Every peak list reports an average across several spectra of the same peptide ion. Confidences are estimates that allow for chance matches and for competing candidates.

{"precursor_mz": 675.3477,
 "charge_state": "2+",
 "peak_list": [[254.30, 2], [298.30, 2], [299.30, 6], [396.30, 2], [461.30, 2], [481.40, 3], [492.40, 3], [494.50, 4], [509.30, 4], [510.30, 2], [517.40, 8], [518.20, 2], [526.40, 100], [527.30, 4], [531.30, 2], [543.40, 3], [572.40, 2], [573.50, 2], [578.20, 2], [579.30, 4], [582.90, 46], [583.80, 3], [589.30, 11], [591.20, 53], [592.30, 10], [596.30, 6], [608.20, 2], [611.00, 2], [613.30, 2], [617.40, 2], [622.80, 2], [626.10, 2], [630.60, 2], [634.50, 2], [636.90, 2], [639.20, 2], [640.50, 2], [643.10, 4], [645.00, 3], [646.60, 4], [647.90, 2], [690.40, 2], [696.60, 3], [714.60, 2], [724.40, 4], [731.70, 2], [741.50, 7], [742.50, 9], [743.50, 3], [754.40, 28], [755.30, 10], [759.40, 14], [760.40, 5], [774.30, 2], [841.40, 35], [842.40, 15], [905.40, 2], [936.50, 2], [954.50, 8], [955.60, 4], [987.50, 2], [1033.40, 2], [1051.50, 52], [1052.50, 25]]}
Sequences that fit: {"ANLPLSYPM[Oxidation]TAR": "very strong, 99%"}
Calculated monoisotopic mass: 1348.6809 Da | Matched intensity: 81% | Backbone bonds with an ion: 6 of 11 | Protein: Inner membrane protein YejM (yejM, P0AD27) | Location: 204-215 | Stretches of unproven order: A1-N2, P8-R12
Peak labels:
591.20,y5
754.40,y6
841.40,y7
954.50,y8
1051.50,y9
526.40,y9++
582.90,y10++
299.30,b3
509.30,b5
596.30,b6
759.40,b7
492.40,b5-NH3
579.30,b6-NH3
741.50,b7-H2O
742.50,b7-NH3
481.40,a5
592.30,y5 isotope
743.50,b7-NH3 isotope
755.30,y6 isotope
760.40,b7 isotope
842.40,y7 isotope
955.60,y8 isotope
1052.50,y9 isotope

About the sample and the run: Sample origin: Escherichia coli. How were the ions fragmented? By CID. The fragment scans are low resolution (about ±0.5 m/z).